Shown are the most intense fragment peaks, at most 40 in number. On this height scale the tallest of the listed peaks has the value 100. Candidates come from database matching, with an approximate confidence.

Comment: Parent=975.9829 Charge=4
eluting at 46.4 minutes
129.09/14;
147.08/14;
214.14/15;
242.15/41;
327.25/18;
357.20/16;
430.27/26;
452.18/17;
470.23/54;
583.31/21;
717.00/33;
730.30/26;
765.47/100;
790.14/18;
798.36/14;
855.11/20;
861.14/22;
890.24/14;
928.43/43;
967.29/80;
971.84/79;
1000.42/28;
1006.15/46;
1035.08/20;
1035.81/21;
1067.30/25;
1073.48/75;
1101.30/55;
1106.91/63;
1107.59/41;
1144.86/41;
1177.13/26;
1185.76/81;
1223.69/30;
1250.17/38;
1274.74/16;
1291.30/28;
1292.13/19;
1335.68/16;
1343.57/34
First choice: IGALDLTNSSSSSSPTTTTHSPAASPPPHTAVLESAPADK
Posterior probability: 0.90
Modified residues: none | Monoisotopic mass: 3899.9025 Da | Mass error: +0.0 ppm | Matched intensity: 56% | Cleavages seen: 14 of 39 | Protein: Ras-specific guanine nucleotide-releasing factor 2 (Rasgrf2, P70392) | Position in protein: 754-793 | Observed mass: 3899.902 Da | Residues the ladder does not order: I1-A3, L4-D5, P15-A23, A24-S25, P28-T30, A31-A36, P37-D39
What each peak is: 129.09 (y1-H2O), 147.08 (y1), 214.14 (a3), 242.15 (b3), 327.25 (a4), 430.27 (y4), 452.18 (b5-H2O), 470.23 (b5), 583.31 (b6), 717.00 (y14^2 or y7), 765.47 (y15^2), 798.36 (b8), 861.14 (y26^3 or b18^2), 890.24 (y27^3), 1000.42 (y10), 1006.15 (y31^3), 1067.30 (y33-H2O^3), 1073.48 (y33^3), 1106.91 (y34^3), 1107.59 (b23^2), 1144.86 (y35^3), 1274.74 (b27-H2O^2), 1291.30 (y26^2), 1335.68 (y13)

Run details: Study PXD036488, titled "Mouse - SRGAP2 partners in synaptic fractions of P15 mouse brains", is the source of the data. Origin (species): Mus musculus. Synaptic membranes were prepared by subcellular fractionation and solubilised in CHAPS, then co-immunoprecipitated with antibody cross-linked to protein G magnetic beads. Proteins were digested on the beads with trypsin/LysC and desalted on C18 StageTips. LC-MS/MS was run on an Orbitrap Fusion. Sample conditions: strain: Swiss; material: brain synaptic membrane fraction; time: postnatal day 15; extract: co-immunoprecipitation, on-bead tryptic digest. The peptides result from digestion with trypsin. Mass spectrometer Orbitrap Fusion, fragmentation HCD. Fragment tolerance: 0.5 m/z.